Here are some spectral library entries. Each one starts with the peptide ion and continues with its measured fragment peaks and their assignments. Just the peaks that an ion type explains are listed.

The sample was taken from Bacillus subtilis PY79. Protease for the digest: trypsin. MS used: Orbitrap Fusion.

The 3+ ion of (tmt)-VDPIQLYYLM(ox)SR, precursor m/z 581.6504
productMz:101.071; rel:130; id:imm. Q
productMz:136.076; rel:461; id:imm. Y
productMz:175.119; rel:84; id:y1
productMz:230.171; rel:297; id:whole tag
productMz:249.160; rel:71; id:internal LY-28
productMz:262.152; rel:68; id:y2
productMz:277.155; rel:49; id:internal LY
productMz:299.140; rel:78; id:internal YY-28
productMz:301.245; rel:92; id:a1
productMz:327.135; rel:57; id:internal YY
productMz:329.240; rel:128; id:b1
productMz:345.190; rel:63; id:y3-64
productMz:409.187; rel:80; id:y3
productMz:440.219; rel:43; id:internal LYY
productMz:444.267; rel:999; id:b2
productMz:458.273; rel:183; id:y4-64
productMz:522.272; rel:176; id:y4
productMz:541.320; rel:955; id:b3
productMz:621.337; rel:511; id:y5-64
productMz:626.409; rel:427; id:a4
productMz:654.404; rel:661; id:b4
productMz:685.335; rel:257; id:y5
productMz:754.468; rel:127; id:a5
productMz:782.463; rel:585; id:b5
productMz:784.401; rel:672; id:y6-64
productMz:848.399; rel:194; id:y6
productMz:895.547; rel:141; id:b6
productMz:897.485; rel:491; id:y7-64
productMz:961.484; rel:102; id:y7
productMz:1025.543; rel:252; id:y8-64
productMz:1089.541; rel:40; id:y8
Estimated probability: 0.99

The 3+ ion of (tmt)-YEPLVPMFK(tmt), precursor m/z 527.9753
productMz:120.081; rel:70; id:imm. F
productMz:136.076; rel:88; id:imm. Y
productMz:201.106; rel:238; id:internal PM-28
productMz:229.101; rel:98; id:internal PM
productMz:230.170; rel:358; id:whole tag
productMz:365.240; rel:69; id:a1
productMz:376.277; rel:388; id:y1
productMz:393.234; rel:189; id:b1
productMz:494.283; rel:97; id:a2
productMz:522.278; rel:702; id:b2
productMz:523.346; rel:872; id:y2
productMz:619.331; rel:483; id:b3
productMz:654.387; rel:548; id:y3
productMz:704.420; rel:535; id:a4
productMz:732.415; rel:999; id:b4
productMz:751.440; rel:729; id:y4
productMz:803.489; rel:164; id:a5
productMz:831.484; rel:230; id:b5
Estimated probability: 0.99

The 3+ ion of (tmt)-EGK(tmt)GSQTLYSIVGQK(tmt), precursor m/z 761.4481
productMz:136.076; rel:66; id:imm. Y
productMz:230.171; rel:632; id:whole tag
productMz:359.214; rel:92; id:b1
productMz:376.277; rel:318; id:y1
productMz:504.336; rel:127; id:y2
productMz:561.357; rel:738; id:y3
productMz:660.426; rel:539; id:y4
productMz:773.508; rel:200; id:y5
productMz:860.542; rel:287; id:y6
productMz:889.551; rel:81; id:a5
productMz:917.550; rel:93; id:b5
productMz:1017.613; rel:287; id:a6
productMz:1023.606; rel:255; id:y7
productMz:1045.605; rel:512; id:b6
productMz:1118.655; rel:512; id:a7
productMz:1128.641; rel:239; id:b7-18
productMz:1136.688; rel:63; id:y8
productMz:1146.653; rel:999; id:b7
productMz:1231.743; rel:516; id:a8
productMz:1241.732; rel:154; id:b8-18
productMz:1259.739; rel:911; id:b8
productMz:1394.801; rel:258; id:a9
productMz:1422.804; rel:679; id:b9
productMz:1481.836; rel:194; id:a10
productMz:1491.820; rel:703; id:b10-18
productMz:1509.837; rel:769; id:b10
productMz:1594.925; rel:74; id:a11
productMz:1604.909; rel:136; id:b11-18
productMz:1622.906; rel:122; id:b11
Estimated probability: 0.99